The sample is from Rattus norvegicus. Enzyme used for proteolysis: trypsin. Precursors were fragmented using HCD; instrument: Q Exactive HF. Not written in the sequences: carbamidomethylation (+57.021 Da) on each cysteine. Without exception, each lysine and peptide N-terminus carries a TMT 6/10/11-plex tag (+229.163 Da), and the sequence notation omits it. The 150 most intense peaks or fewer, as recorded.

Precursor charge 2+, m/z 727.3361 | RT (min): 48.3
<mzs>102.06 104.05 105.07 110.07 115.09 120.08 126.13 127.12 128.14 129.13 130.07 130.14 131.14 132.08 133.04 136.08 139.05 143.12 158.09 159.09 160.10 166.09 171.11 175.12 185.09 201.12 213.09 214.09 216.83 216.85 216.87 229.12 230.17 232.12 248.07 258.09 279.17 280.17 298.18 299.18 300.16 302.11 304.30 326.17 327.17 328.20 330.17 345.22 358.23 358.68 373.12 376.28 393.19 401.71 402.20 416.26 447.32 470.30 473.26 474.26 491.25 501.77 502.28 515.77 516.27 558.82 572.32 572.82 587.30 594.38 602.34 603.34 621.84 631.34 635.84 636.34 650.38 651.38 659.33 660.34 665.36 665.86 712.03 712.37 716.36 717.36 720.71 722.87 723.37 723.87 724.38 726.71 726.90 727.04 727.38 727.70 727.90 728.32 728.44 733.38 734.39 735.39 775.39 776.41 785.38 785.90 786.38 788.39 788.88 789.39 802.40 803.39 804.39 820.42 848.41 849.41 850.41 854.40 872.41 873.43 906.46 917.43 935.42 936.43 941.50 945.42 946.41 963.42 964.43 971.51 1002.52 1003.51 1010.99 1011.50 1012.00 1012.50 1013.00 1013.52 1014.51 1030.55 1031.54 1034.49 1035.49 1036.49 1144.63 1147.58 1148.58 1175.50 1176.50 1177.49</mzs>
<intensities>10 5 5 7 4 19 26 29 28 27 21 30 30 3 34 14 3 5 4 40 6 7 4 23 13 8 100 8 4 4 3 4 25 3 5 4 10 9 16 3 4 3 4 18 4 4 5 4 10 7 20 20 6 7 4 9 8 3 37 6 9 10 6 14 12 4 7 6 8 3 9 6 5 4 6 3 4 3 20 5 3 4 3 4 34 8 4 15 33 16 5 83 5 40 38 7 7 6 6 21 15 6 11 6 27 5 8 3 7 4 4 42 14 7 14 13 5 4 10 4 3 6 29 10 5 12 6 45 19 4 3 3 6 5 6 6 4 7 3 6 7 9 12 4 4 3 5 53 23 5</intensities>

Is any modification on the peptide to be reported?
No, nothing to report.

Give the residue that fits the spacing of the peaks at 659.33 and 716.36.
Here the gap is 57.03, a match for glycine (G) with its residue mass of 57.02.

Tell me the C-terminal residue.
F, that is, phenylalanine.

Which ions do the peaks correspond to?
166.09 y1 +F | 279.17 y2 +I | 491.25 y4 +PD | 358.23 b1 +Q | 473.26 b2 +D | 659.33 b3 +W | 716.36 b4 +G | 803.39 b5 +S | 963.42 b6 +C | 1175.50 b8 +PD | 785.38 b5-18 | 945.42 b6-18 | 631.34 a3 | 775.39 a5 | 935.42 a6 | 326.17 internal PDI | 373.12 internal CPD | 120.08 imm(F) | 133.04 imm(C(cam)) | 159.09 imm(W) | 230.17 tag ion | 126.13 reporter | 127.12 reporter | 128.14 reporter | 129.13 reporter | 130.14 reporter | 131.14 reporter | 160.10 imm(W) 13C | 327.17 internal PDI 13C | 474.26 b2 13C | 660.34 b3 13C | 717.36 b4 13C | 786.38 b5-18 13C | 804.39 b5 13C | 936.43 a6 13C | 964.43 b6 13C | 1176.50 b8 13C

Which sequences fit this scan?
QDWGSCPDIF
Confidence: 99%

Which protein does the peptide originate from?
Oxysterol-binding protein (Osbp, D4A9D8), residues 796 to 805.

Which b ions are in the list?
b1, b2, b3, b4, b5, b6 and b8.